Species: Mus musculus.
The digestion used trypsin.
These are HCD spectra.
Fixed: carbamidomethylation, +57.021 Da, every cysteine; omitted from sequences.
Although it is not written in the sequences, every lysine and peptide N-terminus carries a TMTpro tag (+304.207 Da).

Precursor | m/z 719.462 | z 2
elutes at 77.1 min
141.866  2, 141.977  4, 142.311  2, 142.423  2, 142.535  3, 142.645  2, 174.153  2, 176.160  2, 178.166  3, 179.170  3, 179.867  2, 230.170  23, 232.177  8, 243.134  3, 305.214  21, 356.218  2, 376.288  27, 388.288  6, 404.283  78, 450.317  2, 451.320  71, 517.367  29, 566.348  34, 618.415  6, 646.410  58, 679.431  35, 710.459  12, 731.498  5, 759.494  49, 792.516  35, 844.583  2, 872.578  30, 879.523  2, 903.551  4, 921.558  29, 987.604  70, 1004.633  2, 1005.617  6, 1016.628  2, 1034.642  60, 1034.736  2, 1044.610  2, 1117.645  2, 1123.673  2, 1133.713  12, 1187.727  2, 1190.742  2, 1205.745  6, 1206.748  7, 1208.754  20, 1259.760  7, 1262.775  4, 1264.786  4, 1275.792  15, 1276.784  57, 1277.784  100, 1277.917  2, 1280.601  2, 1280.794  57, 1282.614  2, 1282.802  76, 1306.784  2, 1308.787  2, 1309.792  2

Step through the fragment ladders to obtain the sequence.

A neutral mass of 1436.909 Da follows from the precursor at m/z 719.462 with charge 2+.

We read the y series from the C-terminus, starting from water plus a proton (19.018):
y1 451.320: +432.302 = K(+304.21)
y2 566.348: +115.028 = D
y3 679.431: +113.083 = L/I
y4 792.516: +113.085 = L/I
y5 921.558: +129.042 = E
y6 1034.642: +113.084 = L/I
Whole peptide (MH+) minus the last y ion: 403.27 = V with the terminal +304.21

b ladder from the N-terminus, baseline proton = 1.007:
b1 404.283: +403.276 = V with the terminal +304.21
b2 517.367: +113.084 = L/I
b3 646.410: +129.043 = E
b4 759.494: +113.084 = L/I
b5 872.578: +113.084 = L/I
b6 987.604: +115.026 = D
Difference between MH+ less water and the last b ion: 432.30 = K(+304.21)

Calculated mass 1436.910 Da; matched peptide VLELLDK. The masses do not tell L from I, so that choice is not read from the ladders.

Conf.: 99%
Peak labels: 451.320 = y(1), 566.348 = y(2), 679.431 = y(3), 792.516 = y(4), 921.558 = y(5), 1034.642 = y(6), 404.283 = b(1), 517.367 = b(2), 646.410 = b(3), 759.494 = b(4), 872.578 = b(5), 987.604 = b(6), 903.551 = y(5)-H2O, 1016.628 = y(6)-H2O, 376.288 = a(1), 618.415 = a(3), 731.498 = a(4), 844.583 = a(5), 710.459 = p-H2O 2+, 243.134 = internal LE, 356.218 = internal LEL, 305.214 = tag ion